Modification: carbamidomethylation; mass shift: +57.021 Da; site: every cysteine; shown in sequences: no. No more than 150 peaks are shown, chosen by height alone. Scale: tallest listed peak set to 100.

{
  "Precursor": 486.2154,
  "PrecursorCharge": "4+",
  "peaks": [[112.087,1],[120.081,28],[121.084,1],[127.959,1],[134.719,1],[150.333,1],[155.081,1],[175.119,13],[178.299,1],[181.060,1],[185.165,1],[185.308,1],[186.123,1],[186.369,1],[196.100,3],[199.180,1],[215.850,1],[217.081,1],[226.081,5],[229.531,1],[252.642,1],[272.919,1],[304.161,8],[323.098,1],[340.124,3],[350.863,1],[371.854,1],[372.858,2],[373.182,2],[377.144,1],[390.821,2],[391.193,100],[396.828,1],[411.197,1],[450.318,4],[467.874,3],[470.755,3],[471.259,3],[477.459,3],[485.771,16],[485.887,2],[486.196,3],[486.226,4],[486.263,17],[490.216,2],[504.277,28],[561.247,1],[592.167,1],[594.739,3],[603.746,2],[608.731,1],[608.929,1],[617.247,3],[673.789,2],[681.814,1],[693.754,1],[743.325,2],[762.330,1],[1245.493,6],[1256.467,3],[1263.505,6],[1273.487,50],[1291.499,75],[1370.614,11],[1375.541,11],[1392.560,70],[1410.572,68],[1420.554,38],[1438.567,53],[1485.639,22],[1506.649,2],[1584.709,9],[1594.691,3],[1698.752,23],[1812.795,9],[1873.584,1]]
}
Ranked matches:
1. EFQCEDGEACIVLSER [high]
Modifications: only the fixed ones
Precursor error: +4.1 ppm
Cleavages seen: 5 of 15
Protein match: Sortilin-related receptor (SORL1, Q92673)
Residues whose order the peaks leave open: F2-V12
Ion assignments: y3 at 391.19; a12 at 1410.57; b12 at 1438.57; b12-H2O at 1420.55; imm. F at 120.08; y4 at 504.28; y1 at 175.12; y15 at 1812.80; y2 at 304.16; y3^2 at 196.10; y3-H2O at 373.18; y4^2 at 252.64; int. SE at 217.08; imm. F 13C at 121.08; imm. R-NH3 at 112.09

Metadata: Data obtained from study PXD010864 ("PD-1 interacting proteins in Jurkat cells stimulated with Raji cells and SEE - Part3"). In terms of species, the sample is from Homo sapiens. Experimental condition: strain: Jurkat T cells with Raji B cells; material: cell lysate; extract: Strep-Tactin affinity purification of PD-1 complexes. Protease: trypsin. Instrument: Orbitrap Fusion Lumos. Fragment m/z values are singly charged equivalents where a charge could be assigned, and as recorded otherwise.